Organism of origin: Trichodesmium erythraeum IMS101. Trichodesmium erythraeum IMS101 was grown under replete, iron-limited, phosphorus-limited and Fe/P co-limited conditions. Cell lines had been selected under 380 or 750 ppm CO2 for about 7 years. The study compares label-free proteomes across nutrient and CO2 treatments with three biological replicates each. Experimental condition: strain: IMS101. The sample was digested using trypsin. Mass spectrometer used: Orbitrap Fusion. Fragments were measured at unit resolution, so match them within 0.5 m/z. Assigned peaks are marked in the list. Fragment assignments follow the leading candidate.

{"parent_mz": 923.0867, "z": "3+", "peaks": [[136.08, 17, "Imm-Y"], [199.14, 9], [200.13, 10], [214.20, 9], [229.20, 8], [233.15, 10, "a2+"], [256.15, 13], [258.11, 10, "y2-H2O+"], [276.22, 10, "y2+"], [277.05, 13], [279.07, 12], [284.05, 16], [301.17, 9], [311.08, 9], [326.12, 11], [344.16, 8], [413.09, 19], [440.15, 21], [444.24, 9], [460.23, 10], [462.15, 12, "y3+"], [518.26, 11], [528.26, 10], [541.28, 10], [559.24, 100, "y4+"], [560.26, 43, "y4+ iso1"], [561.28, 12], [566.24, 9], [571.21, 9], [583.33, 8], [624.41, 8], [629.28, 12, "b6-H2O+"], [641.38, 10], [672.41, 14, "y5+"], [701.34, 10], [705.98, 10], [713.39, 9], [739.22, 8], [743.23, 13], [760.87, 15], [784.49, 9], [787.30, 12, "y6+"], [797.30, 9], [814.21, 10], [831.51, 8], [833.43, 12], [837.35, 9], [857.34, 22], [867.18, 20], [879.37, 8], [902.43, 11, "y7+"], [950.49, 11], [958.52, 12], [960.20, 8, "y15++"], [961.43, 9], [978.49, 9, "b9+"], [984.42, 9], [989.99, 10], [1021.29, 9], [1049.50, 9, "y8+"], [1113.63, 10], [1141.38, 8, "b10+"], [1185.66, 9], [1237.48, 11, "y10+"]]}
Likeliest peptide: LFGSQNTTEYM[+15.9949]ELTSFDDIPWEK - very high, 99%
Formula: C124H179N27O43S; Calculated monoisotopic mass: 2766.2371 Da; Precursor error: +0.4 ppm; Explained intensity: 36%; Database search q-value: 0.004; From protein: Lipase (Tery_3878, Q10XV8); Location: 27-49; Measured neutral mass: 2766.238 Da